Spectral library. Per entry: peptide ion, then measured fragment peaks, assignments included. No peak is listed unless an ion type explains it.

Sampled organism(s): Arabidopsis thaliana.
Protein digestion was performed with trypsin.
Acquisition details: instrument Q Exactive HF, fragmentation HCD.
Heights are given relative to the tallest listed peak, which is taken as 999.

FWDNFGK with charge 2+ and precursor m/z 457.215
120.081	999	immonium F
129.102	62	y1-H2O
130.087	38	y1-NH3
147.113	52	y1
159.091	119	immonium W
204.134	148	y2
230.077	47	int DN
306.159	252	a2
351.202	77	y3
375.166	49	y6-NH3^2
465.244	82	y4
580.272	492	y5
766.346	258	y6
Chance of being right: 99%

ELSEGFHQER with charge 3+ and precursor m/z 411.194
102.056	229	a1
110.072	408	immonium H
120.081	196	immonium F
175.119	251	y1
189.087	422	int SE-CO
199.072	113	int SE-H2O
215.139	699	a2
217.082	329	int SE
225.123	259	b2-H2O
243.134	177	b2
274.104	221	int SEG
285.143	752	y4^2
304.162	210	y2
312.156	58	b3-H2O
342.158	32	int GFH
358.676	229	y5^2
387.188	999	y6^2
432.219	569	y3
442.703	423	y7-H2O^2
451.707	191	y7^2
486.713	92	y8-NH3^2
495.226	800	y8^2
551.766	127	y9^2
569.279	623	y4
773.368	448	y6
Chance of being right: 99%

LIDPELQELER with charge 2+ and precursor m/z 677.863
101.071	85	immonium Q
175.119	205	y1
185.092	51	int DP-CO
199.181	999	a2
201.123	34	int ID-CO
213.088	75	int DP
227.104	103	int PE
227.175	351	b2
229.117	48	int ID
242.151	127	int LQ
304.160	139	y2
340.186	27	int PEL
342.130	146	int DPE
342.203	269	b3
417.248	72	y3
455.213	67	int IDPE
507.266	316	y8^2
546.287	87	y4
564.780	96	y9^2
657.320	27	y5-NH3
674.347	208	y5
787.431	225	y6
898.462	26	y7-H2O
916.475	78	y7
1013.526	807	y8
1110.535	34	y9-H2O
1128.553	576	y9
Chance of being right: 99%

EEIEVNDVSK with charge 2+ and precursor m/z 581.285
102.055	183	a1
129.102	355	y1-H2O
130.086	56	y1-NH3
147.112	91	y1
201.123	149	int EV-CO
215.139	183	int EI-CO
216.134	61	y2-H2O
229.118	68	int EV
230.077	70	int ND
231.097	490	a2
234.145	344	y2
241.082	368	b2-H2O
243.134	394	int EI
259.093	653	b2
329.146	195	int VND
333.212	208	y3
354.166	358	b3-H2O
372.175	29	b3
428.211	22	int VNDV
448.240	174	y4
452.242	60	y8^2
458.188	103	int EVND
483.207	187	b4-H2O
545.256	82	y5-NH3
562.284	738	y5
661.352	930	y6
772.384	269	y7-H2O
790.394	999	y7
903.480	520	y8
Chance of being right: 99%